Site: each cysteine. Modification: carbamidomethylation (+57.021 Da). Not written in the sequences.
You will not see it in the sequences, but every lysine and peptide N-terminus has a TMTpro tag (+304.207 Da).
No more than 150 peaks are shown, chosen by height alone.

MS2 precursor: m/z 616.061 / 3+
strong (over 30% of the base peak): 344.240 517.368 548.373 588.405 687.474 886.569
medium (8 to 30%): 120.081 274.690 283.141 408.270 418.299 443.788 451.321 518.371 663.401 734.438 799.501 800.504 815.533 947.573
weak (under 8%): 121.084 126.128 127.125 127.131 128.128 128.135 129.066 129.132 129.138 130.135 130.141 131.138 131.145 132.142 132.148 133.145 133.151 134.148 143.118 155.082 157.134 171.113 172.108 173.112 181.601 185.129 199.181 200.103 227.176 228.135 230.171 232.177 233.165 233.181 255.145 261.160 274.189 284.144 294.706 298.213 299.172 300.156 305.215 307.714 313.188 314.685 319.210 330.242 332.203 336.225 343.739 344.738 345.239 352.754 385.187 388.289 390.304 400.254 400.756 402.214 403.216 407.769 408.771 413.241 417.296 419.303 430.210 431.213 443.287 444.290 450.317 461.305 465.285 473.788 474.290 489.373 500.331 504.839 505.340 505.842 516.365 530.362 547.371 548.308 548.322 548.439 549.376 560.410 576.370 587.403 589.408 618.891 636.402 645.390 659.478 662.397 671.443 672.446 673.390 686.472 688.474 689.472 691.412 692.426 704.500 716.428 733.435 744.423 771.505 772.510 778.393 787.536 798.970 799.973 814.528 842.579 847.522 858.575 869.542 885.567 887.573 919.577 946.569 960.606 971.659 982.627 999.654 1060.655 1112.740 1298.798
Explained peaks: {"126.128": "tag reporter", "127.125": "tag reporter", "127.131": "tag reporter", "128.128": "tag reporter", "128.135": "tag reporter", "129.132": "tag reporter", "129.138": "tag reporter", "130.135": "tag reporter", "130.141": "tag reporter", "131.138": "tag reporter", "131.145": "tag reporter", "132.142": "tag reporter", "132.148": "tag reporter", "133.145": "tag reporter", "133.151": "tag reporter", "134.148": "tag reporter", "143.118": "internal-VA-CO", "157.134": "internal-AI-CO", "171.113": "internal-VA", "172.108": "internal-QA-CO", "173.112": "internal-QA-CO isotope", "185.129": "internal-AI", "199.181": "internal-II-CO", "200.103": "internal-QA", "227.176": "internal-II", "228.135": "internal-VQ", "274.690": "y(2)(2+)", "298.213": "internal-AII", "299.172": "internal-AVQ", "300.156": "internal-IAD", "305.215": "cleaved tag", "313.188": "internal-QAI", "332.203": "y(3)(2+)", "390.304": "a(1)", "413.241": "internal-IIAD", "418.299": "b(1)", "419.303": "b(1) isotope", "451.321": "y(1)", "489.373": "a(2)", "517.368": "b(2)", "518.371": "b(2) isotope", "530.362": "y(2)-H2O", "548.373": "y(2)", "549.376": "y(2) isotope", "560.410": "a(3)", "588.405": "b(3)", "589.408": "b(3) isotope", "645.390": "y(3)-H2O", "659.478": "a(4)", "663.401": "y(3)", "687.474": "b(4)", "688.474": "b(4) isotope", "689.472": "b(4) 2nd isotope", "716.428": "y(4)-H2O", "734.438": "y(4)", "787.536": "a(5)", "815.533": "b(5)", "847.522": "y(5)", "858.575": "a(6)", "869.542": "b(6)-NH3", "886.569": "b(6)", "887.573": "b(6) isotope", "960.606": "y(6)", "971.659": "a(7)", "982.627": "b(7)-NH3", "999.654": "b(7)", "1112.740": "b(8)", "1298.798": "b(10)"}
Proposed peptide: IVAVQAIIADPK (very high)
Modifications: only the fixed ones; Chemical formula: C73[13C]14H150N16[15N]4O22; Species: Mus musculus; Measured neutral mass: 1845.161 Da; Order not fixed by the main ion series: none

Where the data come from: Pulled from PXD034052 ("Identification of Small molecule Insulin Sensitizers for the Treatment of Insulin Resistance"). The sample derives from Mus musculus. Recorded for this sample: multiplex: pooled TMTpro-16plex channels of mixed experimental conditions. Proteins were proteolysed with trypsin. Instrument: Orbitrap Eclipse, HCD.